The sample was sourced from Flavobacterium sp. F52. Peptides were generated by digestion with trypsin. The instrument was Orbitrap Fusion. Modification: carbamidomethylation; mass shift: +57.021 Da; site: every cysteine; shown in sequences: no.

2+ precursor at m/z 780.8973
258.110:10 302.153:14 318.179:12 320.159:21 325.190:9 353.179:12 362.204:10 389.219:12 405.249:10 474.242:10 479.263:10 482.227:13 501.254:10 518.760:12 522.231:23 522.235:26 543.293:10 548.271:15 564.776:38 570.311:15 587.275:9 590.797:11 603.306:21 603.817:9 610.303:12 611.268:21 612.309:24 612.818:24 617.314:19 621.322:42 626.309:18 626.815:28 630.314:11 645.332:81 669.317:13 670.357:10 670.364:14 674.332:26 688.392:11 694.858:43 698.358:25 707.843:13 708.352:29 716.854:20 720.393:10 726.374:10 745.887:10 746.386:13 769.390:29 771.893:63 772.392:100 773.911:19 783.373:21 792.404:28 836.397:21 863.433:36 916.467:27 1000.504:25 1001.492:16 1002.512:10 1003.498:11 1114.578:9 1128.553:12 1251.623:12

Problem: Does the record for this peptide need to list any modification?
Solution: Nope.

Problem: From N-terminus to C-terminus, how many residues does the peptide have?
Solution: Residues: 14.

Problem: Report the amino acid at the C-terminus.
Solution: K, lysine.

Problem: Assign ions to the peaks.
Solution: 548.271 -> y4, 645.332 -> y5, 792.404 -> y6, 863.433 -> y7, 1000.504 -> y8, 1128.553 -> y10, 564.776 -> y10^2+, 621.322 -> y11^2+, 694.858 -> y12^2+, 320.159 -> b3, 698.358 -> b7, 769.390 -> b8, 916.467 -> b9, 1114.578 -> b11, 1251.623 -> b12, 626.309 -> b12^2+, 707.843 -> b13^2+, 612.309 -> y11-H2O^2+, 612.818 -> y11-NH3^2+, 302.153 -> b3-H2O, 543.293 -> b6-H2O, 617.314 -> b12-H2O^2+, 670.364 -> a7, 771.893 -> parent-H2O^2+, 772.392 -> parent-NH3^2+, 318.179 -> internal-FLG, 362.204 -> internal-TFL, 389.219 -> internal-FLGA, 626.815 -> b12^2+ M+1

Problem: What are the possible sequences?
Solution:
1) ATFLGAHAFPTHYK (prob. 99%)

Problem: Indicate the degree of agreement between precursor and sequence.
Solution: Computed m/z 780.9015, giving -5.4 ppm error.

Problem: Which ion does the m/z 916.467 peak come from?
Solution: The annotation at m/z 916.467 is b9, which stands for the first 9 residues (ATFLGAHAF), charge 1+.

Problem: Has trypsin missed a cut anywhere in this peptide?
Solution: Zero missed sites.

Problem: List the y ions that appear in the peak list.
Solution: y4, y5, y6, y7, y8, y10, y11 and y12.